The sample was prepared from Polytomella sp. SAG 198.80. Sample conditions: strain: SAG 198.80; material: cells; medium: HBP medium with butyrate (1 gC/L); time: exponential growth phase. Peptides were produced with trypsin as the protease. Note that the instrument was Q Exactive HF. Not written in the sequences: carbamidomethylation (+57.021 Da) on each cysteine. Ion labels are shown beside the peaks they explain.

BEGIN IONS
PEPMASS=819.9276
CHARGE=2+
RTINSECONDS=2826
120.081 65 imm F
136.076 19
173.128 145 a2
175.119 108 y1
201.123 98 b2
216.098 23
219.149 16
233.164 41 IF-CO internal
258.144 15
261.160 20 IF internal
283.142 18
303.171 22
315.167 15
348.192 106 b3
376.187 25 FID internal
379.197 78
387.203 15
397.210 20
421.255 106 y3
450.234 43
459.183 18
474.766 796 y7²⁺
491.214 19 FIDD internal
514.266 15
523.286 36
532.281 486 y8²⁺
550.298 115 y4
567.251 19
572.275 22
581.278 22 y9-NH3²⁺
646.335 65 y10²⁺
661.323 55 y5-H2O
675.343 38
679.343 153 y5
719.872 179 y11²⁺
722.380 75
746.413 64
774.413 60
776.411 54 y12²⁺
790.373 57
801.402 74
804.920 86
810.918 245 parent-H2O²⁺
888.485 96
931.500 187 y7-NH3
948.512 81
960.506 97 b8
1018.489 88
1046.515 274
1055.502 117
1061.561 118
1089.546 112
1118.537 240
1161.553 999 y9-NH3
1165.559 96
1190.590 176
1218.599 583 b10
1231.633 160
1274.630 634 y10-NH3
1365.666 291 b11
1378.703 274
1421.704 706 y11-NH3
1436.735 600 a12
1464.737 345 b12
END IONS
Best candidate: SIFIDDLREEFVR, 99%
Mods: none; Chemical formula: C74H115N19O23; Precursor error: -0.4 ppm; Bonds covered: 10 of 12; Neutral mass: 1637.841 Da; Order taken from the database: I4-D5, L7-R8